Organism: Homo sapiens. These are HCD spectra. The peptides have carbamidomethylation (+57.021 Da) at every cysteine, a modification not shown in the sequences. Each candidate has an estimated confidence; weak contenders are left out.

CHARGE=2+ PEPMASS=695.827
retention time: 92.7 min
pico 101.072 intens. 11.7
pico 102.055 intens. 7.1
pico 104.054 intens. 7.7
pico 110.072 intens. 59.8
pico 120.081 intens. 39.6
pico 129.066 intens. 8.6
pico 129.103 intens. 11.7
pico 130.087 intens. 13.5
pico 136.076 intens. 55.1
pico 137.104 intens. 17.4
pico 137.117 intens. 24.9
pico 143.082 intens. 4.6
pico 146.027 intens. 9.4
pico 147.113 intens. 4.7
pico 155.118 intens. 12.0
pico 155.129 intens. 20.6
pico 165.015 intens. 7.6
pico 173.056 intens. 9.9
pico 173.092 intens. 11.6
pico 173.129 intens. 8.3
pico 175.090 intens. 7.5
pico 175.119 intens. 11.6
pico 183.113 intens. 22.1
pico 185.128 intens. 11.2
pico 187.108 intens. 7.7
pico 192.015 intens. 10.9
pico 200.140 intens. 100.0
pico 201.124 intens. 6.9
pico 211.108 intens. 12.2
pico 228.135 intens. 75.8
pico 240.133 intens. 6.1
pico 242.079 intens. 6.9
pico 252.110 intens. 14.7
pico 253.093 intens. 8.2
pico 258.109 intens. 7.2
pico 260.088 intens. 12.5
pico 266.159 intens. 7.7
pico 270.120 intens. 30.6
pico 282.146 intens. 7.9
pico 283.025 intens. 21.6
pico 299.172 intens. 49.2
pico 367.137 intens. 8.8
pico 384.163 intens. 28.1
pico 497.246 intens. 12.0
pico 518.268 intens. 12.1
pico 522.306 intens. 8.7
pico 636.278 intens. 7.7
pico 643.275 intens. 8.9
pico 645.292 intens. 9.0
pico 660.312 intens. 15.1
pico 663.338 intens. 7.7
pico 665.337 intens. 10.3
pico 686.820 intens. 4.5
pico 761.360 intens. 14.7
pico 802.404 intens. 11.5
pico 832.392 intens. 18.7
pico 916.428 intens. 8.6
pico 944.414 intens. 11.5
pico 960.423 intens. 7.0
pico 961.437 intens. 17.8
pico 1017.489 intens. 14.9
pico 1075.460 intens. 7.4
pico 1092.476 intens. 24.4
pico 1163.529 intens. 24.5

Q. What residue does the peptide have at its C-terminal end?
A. N (asparagine).

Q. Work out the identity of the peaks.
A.
ion	m/z
y2	270.120
y3	384.163
y4	497.246
y5	660.312
y6	761.360
y7	832.392
y8	961.437
y9	1092.476
y10	1163.529
b2	228.135
b3	299.172
y2-H2O	252.110
y2-NH3	253.093
y3-NH3	367.137
y8-NH3	944.414
y9-NH3	1075.460
b2-NH3	211.108
b3-NH3	282.146
a2	200.140
parent-H2O²⁺	686.820
internal AT	173.092
internal LA	185.128
E immonium	102.055
M immonium	104.054
H immonium	110.072
Y immonium	136.076

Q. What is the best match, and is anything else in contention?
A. NLAMEATYINHN
ID confidence: near certain